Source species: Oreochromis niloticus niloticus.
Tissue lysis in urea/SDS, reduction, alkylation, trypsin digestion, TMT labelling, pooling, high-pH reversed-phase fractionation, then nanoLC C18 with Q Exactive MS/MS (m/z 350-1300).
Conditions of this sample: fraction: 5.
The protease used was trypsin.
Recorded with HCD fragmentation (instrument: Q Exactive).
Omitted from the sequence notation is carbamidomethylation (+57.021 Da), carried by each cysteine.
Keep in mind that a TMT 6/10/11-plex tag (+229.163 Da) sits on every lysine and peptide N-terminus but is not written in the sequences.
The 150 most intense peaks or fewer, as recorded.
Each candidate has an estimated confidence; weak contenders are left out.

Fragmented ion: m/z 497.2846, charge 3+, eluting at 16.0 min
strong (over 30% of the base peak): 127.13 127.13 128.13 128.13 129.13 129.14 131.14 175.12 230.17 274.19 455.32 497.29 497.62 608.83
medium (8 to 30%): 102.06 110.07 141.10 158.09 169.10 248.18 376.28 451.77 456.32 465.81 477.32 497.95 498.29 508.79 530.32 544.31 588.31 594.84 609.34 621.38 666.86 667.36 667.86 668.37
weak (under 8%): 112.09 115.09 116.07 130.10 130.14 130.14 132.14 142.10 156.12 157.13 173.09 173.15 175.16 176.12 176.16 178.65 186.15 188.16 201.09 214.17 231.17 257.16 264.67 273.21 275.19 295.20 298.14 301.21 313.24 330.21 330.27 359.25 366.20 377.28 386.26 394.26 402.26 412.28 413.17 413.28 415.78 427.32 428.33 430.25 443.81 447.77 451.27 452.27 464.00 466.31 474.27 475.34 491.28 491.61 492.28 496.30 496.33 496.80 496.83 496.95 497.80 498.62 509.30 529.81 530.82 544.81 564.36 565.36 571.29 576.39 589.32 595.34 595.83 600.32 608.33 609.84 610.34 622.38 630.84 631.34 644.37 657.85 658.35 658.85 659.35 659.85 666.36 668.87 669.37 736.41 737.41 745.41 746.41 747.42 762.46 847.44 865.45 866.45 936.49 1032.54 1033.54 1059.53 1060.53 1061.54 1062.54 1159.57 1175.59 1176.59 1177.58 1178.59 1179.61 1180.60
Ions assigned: 102.06 is immonium E, 112.09 is immonium R-NH3, 127.13 is tag reporter, 127.13 is tag reporter, 128.13 is tag reporter, 128.13 is tag reporter, 129.13 is tag reporter, 129.14 is tag reporter, 130.14 is tag reporter, 130.14 is tag reporter, 131.14 is tag reporter, 132.14 is tag reporter 13C, 158.09 is y1-NH3, 175.12 is y1, 176.12 is y1 13C, 230.17 is cleaved tag, 231.17 is cleaved tag 13C, 257.16 is y2-NH3, 273.21 is a1, 274.19 is y2, 275.19 is y2 13C, 301.21 is b1, 394.26 is b3++, 402.26 is a2, 430.25 is b2, 451.77 is b4++, 452.27 is b4++ 13C, 474.27 is y4, 491.28 is prec-H2O+++, 491.61 is prec-H2O+++ 13C, 497.29 is prec+++, 497.62 is prec+++ 13C, 497.95 is prec+++ 13C2, 498.29 is prec+++ 13C3, 508.79 is b5++, 509.30 is b5++ 13C, 544.31 is b6++, 544.81 is b6++ 13C, 571.29 is y5-NH3, 588.31 is y5, 589.32 is y5 13C, 600.32 is b7-NH3++, 608.83 is b7++, 609.34 is b7++ 13C, 609.84 is b7++ 13C2, 610.34 is b7++ 13C3
Sequence: AEKDNAEVR (99%)
Elemental formula: C57[13C]8H110N16[15N]2O21
Observed mass: 1488.832 Da